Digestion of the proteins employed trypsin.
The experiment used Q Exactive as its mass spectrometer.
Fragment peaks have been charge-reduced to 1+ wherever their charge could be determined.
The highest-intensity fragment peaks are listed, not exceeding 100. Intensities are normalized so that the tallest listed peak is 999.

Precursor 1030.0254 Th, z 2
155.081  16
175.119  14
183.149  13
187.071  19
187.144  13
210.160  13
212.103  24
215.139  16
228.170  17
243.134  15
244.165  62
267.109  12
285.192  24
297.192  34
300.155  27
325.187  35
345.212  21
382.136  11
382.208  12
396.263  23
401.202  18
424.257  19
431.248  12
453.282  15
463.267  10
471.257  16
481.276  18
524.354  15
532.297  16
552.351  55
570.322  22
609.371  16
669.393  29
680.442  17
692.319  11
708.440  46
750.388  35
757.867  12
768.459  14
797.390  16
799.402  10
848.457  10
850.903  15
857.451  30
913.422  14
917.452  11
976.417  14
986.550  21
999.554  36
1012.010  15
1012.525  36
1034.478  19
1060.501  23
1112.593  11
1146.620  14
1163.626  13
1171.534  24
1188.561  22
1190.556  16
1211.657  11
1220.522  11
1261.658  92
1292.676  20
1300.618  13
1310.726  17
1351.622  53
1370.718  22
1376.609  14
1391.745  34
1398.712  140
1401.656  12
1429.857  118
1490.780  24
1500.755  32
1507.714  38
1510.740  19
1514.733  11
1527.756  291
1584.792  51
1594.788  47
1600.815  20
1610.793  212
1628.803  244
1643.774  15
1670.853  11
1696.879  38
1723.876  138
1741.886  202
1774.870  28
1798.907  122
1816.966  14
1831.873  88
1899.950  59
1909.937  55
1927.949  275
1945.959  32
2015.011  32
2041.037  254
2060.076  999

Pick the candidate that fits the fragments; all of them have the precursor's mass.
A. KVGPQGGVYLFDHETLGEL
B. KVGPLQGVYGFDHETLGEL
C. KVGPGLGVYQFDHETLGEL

KVGPGLGVYQFDHETLGEL, option C.

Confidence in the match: 0.99
Peaks accounted for: {"1527.76": "b14", "1927.95": "b18", "1628.80": "b15", "1610.79": "b15-H2O", "1741.89": "b16", "1398.71": "b13", "1723.88": "b16-H2O", "1798.91": "b17", "1261.66": "b12", "1831.87": "y17", "1899.95": "a18", "1909.94": "b18-H2O", "552.35": "b6", "1351.62": "y11", "708.44": "b8", "1507.71": "y13", "999.55": "b10", "325.19": "internal GPGL", "1774.87": "y16", "300.16": "y3-H2O", "212.10": "internal GPG", "1171.53": "y10-NH3", "285.19": "b3", "1060.50": "y9", "1370.72": "a13", "1188.56": "y10", "1600.82": "a15", "424.26": "internal PGLGV", "187.07": "internal GE", "1510.74": "b14-NH3", "401.20": "internal ETLG", "680.44": "a8", "228.17": "b2", "609.37": "b7", "155.08": "internal GP", "532.30": "y5", "215.14": "internal TL", "243.13": "y2-H2O", "524.35": "a6", "913.42": "y8", "1146.62": "b11", "187.14": "internal TL-CO", "210.16": "b2-H2O", "267.11": "internal HE", "431.25": "y4", "382.14": "internal DHE"}